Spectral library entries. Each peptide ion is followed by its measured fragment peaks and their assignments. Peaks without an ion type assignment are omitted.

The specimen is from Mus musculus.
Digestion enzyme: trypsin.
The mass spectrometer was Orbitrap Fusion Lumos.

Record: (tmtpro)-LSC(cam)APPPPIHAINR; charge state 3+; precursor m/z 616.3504
[110.072, 33] "immonium H"
[175.120, 23] "y1"
[305.216, 55] "whole tag"
[305.677, 10] "y5²⁺"
[390.305, 9] "a1"
[410.748, 10] "y7²⁺"
[418.302, 25] "b1"
[459.270, 29] "y8²⁺"
[473.286, 14] "y4"
[487.325, 10] "b2-H2O"
[505.334, 20] "b2"
[507.796, 13] "y9²⁺"
[610.345, 18] "y5"
[637.368, 20] "a3"
[665.359, 61] "b3"
[708.407, 34] "a4"
[736.400, 100] "b4"
[820.484, 56] "y7"
[900.518, 13] "y8-NH3"
[917.533, 87] "y8"
[1014.587, 44] "y9"
[1111.646, 25] "y10"
Estimated probability: 99%

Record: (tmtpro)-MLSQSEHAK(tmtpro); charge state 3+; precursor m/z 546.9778
[101.072, 11] "immonium Q"
[102.055, 11] "immonium E"
[110.072, 100] "immonium H"
[305.216, 19] "whole tag"
[330.211, 8] "y3²⁺"
[436.258, 26] "b1"
[451.322, 43] "y1"
[522.358, 42] "y2"
[549.339, 24] "b2"
[618.364, 7] "b3-H2O"
[636.371, 17] "b3"
[659.418, 14] "y3"
[764.434, 10] "b4"
[851.463, 14] "b5"
[952.510, 6] "a6"
[962.506, 9] "b6-H2O"
[963.488, 6] "b6-NH3"
[980.512, 15] "b6"
Estimated probability: 99%

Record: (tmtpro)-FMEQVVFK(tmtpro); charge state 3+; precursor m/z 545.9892
[101.071, 37] "immonium Q"
[102.055, 34] "immonium E"
[104.053, 24] "immonium M"
[120.081, 66] "immonium F"
[240.099, 10] "int(EQ-H2O)"
[258.109, 6] "int(EQ)"
[261.093, 8] "int(ME)"
[299.701, 3] "y2²⁺"
[305.215, 18] "whole tag"
[424.289, 15] "a1"
[451.322, 92] "y1"
[452.281, 91] "b1"
[555.333, 10] "a2"
[583.326, 89] "b2"
[598.391, 100] "y2"
[684.375, 16] "a3"
[697.465, 32] "y3"
[712.369, 98] "b3"
[812.433, 20] "a4"
[840.427, 93] "b4"
[939.493, 8] "b5"
Estimated probability: 99%

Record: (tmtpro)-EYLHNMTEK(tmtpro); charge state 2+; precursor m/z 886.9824
[110.072, 29] "immonium H"
[305.216, 29] "whole tag"
[434.260, 76] "b1"
[451.326, 46] "y1"
[597.319, 100] "b2"
[681.409, 33] "y3"
[682.413, 35] "a3"
[710.409, 64] "b3"
[812.451, 26] "y4"
[819.465, 34] "a4"
[847.476, 47] "b4"
[926.494, 48] "y5"
[961.505, 37] "b5"
[1063.546, 24] "y6"
[1092.553, 29] "b6"
Estimated probability: 99%

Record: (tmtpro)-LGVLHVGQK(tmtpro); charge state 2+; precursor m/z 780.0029
[110.072, 20] "immonium H"
[237.136, 6] "int(HV)"
[251.152, 5] "int(LH)"
[305.215, 36] "whole tag"
[350.220, 4] "int(VLH)"
[390.307, 17] "a1"
[407.242, 11] "int(GVLH)"
[418.302, 40] "b1"
[451.322, 39] "y1"
[475.323, 50] "b2"
[546.398, 29] "a3"
[574.391, 78] "b3"
[579.380, 10] "y2"
[636.403, 100] "y3"
[687.474, 92] "b4"
[735.472, 62] "y4"
[771.497, 5] "p-NH3²⁺"
[796.540, 41] "a5"
[824.534, 97] "b5"
[855.505, 5] "y5-NH3"
[872.531, 51] "y5"
[895.608, 15] "a6"
[923.600, 34] "b6"
[980.623, 9] "b7"
[985.610, 24] "y6"
[1108.693, 10] "b8"
[1141.708, 20] "y8"
Estimated probability: 99%